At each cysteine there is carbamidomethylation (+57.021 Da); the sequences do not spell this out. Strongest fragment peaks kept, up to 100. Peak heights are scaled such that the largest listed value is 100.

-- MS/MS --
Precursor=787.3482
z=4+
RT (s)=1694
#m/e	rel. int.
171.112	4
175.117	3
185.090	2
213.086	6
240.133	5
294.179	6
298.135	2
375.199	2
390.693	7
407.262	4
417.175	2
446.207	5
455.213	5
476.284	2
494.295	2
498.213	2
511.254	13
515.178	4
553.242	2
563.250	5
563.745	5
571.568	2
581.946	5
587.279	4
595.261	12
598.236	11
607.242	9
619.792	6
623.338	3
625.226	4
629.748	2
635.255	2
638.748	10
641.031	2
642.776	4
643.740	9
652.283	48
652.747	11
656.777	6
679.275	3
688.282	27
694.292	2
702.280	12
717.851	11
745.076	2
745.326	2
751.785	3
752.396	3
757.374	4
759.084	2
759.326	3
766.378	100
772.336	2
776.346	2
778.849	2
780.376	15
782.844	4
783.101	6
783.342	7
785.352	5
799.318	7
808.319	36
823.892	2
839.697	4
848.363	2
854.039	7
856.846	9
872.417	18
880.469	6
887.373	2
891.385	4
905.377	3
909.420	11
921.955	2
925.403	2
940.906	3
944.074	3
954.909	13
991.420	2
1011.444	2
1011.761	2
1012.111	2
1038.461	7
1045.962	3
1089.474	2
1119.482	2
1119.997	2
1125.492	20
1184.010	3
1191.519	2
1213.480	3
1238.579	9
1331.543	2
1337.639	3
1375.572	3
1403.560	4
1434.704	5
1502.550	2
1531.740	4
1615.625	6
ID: IGFGPDPTFSSCVPDPPVISEEKGPCYR with a calcium ion in place of two protons (+37.947 Da) (unlocalised), good, 90%
Protein's organism: Homo sapiens | Precursor neutral mass: 3145.364 Da
Peaks accounted for:
175.117	y1
498.213	y3
595.261	y4
298.135	y4^2
652.283	y5
780.376	y6
390.693	y6^2
909.420	y7
455.213	y7^2
1038.461	y8
1125.492	y9
563.250	y9^2
1238.579	y10
619.792	y10^2
1337.639	y11
1434.704	y12
717.851	y12^2
1531.740	y13
766.378	y13^2
511.254	y13^3
823.892	y14^2
872.417	y15^2
581.946	y15^3
921.955	y16^2
1011.761	y27^3
171.112	b2
375.199	b4
625.226	b6
1403.560	b13
1615.625	b15
635.255	y5-NH3
446.207	y7-H2O^2
757.374	y13-H2O^2
782.844	prec-H2O^4
185.090	int(PD-CO)
213.086	int(PD)
294.179	int(PPV)
407.262	int(PPVI)
494.295	int(PPVIS)
623.338	int(PPVISE)
783.101	prec-H2O^4 M+1

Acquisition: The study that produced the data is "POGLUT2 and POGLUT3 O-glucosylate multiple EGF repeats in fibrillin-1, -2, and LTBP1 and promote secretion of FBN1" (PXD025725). The sample was taken from Homo sapiens. Conditions of this sample: strain: HEK293T; material: recombinant protein purified from conditioned medium; genotype: wild type; protein: LTBP1. Protease: trypsin. Spectra were recorded on Q Exactive using HCD fragmentation.